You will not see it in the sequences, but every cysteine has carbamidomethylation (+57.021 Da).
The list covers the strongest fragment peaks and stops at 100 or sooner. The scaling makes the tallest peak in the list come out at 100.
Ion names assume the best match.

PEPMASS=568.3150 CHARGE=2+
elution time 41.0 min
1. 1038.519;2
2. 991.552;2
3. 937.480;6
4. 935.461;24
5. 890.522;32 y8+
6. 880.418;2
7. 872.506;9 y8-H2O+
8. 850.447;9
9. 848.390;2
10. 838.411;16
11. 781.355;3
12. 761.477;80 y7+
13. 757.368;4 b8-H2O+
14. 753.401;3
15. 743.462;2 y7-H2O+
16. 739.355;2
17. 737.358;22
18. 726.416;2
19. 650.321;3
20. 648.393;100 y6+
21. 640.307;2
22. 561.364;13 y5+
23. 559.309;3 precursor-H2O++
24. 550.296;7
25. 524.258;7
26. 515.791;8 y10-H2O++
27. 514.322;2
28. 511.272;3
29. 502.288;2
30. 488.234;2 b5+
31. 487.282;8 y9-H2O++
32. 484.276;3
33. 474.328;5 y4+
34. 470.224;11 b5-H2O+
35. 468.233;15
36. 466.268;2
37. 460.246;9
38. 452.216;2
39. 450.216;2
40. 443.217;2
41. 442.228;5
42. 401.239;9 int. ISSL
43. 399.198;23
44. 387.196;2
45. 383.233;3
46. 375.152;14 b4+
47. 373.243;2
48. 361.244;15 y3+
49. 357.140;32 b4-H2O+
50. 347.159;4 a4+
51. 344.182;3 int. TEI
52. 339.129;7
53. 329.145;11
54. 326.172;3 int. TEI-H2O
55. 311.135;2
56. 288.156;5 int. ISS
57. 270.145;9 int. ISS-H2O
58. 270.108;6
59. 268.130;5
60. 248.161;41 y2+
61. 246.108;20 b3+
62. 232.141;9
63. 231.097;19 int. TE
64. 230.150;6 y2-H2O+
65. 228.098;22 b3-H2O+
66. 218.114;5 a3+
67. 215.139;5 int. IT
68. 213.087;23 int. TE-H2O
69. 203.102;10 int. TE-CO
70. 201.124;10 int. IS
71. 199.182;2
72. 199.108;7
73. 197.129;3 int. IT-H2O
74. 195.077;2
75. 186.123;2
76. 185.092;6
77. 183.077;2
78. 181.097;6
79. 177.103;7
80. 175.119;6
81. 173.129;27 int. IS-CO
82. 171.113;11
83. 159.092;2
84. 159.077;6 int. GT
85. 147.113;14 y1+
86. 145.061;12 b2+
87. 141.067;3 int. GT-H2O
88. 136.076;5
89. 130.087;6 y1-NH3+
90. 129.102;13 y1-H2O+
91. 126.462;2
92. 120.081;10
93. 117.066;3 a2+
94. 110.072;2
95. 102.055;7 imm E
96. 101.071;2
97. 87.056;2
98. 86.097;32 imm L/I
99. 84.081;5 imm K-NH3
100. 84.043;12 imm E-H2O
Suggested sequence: SGTEISSLITK - 0.99
Share of listed intensity explained: 69%
Cleavages seen: 9 of 10
From protein: Tubulin-specific chaperone D (SMACR_07381, A0A8S8ZPX8)
Location: 782-792
Observed mass: 1134.615 Da

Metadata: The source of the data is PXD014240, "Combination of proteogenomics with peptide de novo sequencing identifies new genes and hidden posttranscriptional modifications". Biological source: Sordaria macrospora. Sample details: strain: R19027 (wild type); genotype: wild type; genome: PRJNA391581; material: mycelium; time: 7 days; medium: BMM liquid medium; method: trypsin digestion, pH 8. Digestion: trypsin.